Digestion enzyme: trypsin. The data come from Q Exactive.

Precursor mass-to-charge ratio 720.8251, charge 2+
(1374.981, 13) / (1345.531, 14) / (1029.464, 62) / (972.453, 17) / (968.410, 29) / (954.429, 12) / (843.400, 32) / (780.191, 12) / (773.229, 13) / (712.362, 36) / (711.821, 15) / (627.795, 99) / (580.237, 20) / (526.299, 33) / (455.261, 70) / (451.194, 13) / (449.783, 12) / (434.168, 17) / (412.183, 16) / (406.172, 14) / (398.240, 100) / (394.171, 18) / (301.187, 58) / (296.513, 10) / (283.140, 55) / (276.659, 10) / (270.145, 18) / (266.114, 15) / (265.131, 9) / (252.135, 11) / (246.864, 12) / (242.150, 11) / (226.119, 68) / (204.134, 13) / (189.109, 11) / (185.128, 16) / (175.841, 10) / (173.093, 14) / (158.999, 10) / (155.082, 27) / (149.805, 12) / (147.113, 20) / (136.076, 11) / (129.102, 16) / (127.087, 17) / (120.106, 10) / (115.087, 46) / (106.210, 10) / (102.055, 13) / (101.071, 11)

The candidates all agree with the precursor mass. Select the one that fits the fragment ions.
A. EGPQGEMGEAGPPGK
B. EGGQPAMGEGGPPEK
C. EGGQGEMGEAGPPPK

It is A, EGPQGEMGEAGPPGK. Matched b and y ions by option: 12 for A, 3 for B and 2 for C.

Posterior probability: 99%
Interpreted peaks:
y4	398.240
y13++	627.795
y5	455.261
internal PQ	226.119
y11	1029.464
y3	301.187
internal GPQ	283.140
y8	712.362
y6	526.299
y9	843.400
internal GP	155.082
y1	147.113
b6-H2O	580.237
b4-H2O	394.171
y10	972.453
internal GP-CO	127.087
b4	412.183
y1-H2O	129.102
b3-H2O	266.114
prec-H2O++	711.821
y2	204.134
b5-H2O	451.194
a1	102.055
y10-H2O	954.429
Imm-Q	101.071
internal GPP	252.135